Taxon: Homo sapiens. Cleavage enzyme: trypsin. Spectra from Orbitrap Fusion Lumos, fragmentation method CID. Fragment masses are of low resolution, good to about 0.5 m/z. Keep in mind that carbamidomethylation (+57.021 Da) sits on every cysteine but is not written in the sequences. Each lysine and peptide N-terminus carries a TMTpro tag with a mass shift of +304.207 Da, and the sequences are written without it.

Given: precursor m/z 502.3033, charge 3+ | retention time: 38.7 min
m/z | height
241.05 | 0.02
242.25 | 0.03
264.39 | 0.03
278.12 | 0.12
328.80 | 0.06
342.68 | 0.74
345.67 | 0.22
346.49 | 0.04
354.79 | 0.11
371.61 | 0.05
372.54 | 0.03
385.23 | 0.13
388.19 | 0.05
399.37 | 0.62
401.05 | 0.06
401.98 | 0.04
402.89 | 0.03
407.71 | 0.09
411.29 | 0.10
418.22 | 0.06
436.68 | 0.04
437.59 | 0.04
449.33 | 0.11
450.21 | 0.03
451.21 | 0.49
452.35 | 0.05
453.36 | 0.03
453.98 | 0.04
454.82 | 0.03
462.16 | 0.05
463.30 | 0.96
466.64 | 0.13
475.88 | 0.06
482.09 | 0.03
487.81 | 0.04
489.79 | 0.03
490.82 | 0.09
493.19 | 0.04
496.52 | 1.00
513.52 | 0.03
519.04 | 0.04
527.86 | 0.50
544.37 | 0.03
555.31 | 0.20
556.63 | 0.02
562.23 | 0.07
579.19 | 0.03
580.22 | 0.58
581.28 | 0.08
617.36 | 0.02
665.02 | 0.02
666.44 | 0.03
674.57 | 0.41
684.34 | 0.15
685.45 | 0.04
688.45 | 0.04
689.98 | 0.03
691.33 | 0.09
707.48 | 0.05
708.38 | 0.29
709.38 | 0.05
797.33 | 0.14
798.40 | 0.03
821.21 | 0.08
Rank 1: LHELQEK (fair); or LEHLQEK (speculative)
The evidence is split between these peptides.
Precursor neutral mass: 1503.888 Da
Peak identities for the leading candidate: 451.21: y(1) | 580.22: y(2) | 708.38: y(3) | 354.79: y(3)^2 | 411.29: y(4)^2 | 418.22: b(1) | 555.31: b(2) | 278.12: b(2)^2 | 684.34: b(3) | 342.68: b(3)^2 | 797.33: b(4) | 399.37: b(4)^2 | 463.30: b(5)^2 | 527.86: b(6)^2 | 562.23: y(2)-18 | 691.33: y(3)-17 | 466.64: y(5)-18^2 | 496.52: precursor-18^3 | 452.35: y(1) isotope | 581.28: y(2) isotope | 685.45: b(3) isotope | 709.38: y(3) isotope | 798.40: b(4) isotope